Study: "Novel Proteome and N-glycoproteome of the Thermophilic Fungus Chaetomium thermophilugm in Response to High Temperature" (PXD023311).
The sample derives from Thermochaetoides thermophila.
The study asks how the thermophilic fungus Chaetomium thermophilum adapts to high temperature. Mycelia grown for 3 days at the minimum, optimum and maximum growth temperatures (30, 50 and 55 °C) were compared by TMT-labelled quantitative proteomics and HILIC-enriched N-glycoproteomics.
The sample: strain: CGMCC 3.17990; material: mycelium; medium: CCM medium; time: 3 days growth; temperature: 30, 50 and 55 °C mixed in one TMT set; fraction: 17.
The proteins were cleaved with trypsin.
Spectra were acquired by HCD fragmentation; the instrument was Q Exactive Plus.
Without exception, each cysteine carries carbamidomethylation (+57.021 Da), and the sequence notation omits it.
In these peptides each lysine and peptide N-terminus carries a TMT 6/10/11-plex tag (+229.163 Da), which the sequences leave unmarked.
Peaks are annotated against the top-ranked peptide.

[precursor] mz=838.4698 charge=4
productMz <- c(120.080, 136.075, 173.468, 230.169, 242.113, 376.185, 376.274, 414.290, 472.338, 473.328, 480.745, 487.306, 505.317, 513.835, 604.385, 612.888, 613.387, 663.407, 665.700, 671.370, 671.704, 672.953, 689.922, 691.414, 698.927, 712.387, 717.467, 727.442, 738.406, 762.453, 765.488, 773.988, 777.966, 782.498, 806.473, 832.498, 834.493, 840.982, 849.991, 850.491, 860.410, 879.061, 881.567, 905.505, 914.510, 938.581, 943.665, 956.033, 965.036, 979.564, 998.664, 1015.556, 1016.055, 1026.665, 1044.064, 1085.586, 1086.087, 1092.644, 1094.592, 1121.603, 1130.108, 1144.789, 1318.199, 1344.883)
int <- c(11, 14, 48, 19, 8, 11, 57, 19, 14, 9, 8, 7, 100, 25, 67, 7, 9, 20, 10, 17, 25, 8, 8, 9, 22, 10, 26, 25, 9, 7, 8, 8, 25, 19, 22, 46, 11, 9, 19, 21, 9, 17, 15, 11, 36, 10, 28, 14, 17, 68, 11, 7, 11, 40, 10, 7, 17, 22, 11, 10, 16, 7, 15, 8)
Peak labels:
mz,ion
376.274,y1
505.317,y2
604.385,y3
717.467,y4
832.498,y5
979.564,y6
1092.644,y7
1026.665,b7
513.835,b7++
612.888,b9++
663.407,b10++
698.927,b11++
727.442,b12++
777.966,b13++
806.473,b14++
849.991,b15++
914.510,b16++
965.036,b17++
1015.556,b18++
1044.064,b19++
1094.592,b20++
1130.108,b21++
487.306,y2-H2O
689.922,b11-H2O++
840.982,b15-H2O++
905.505,b16-H2O++
956.033,b17-H2O++
1085.586,b20-H2O++
1086.087,b20-NH3++
1121.603,b21-NH3++
998.664,a7
376.185,internal IFD
120.080,F immonium
230.169,whole tag
613.387,b9++ isotope
850.491,b15++ isotope
1016.055,b18++ isotope
Leading candidate: LRPFIAVPTTAGTGSETTGTAIFDLVEK (confident, 99%)
PTMs: only the fixed ones
Mass error: -1.1 ppm
Matched intensity: 70%
Backbone bonds with an ion: 20 of 27
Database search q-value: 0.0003
Observed mass: 3349.850 Da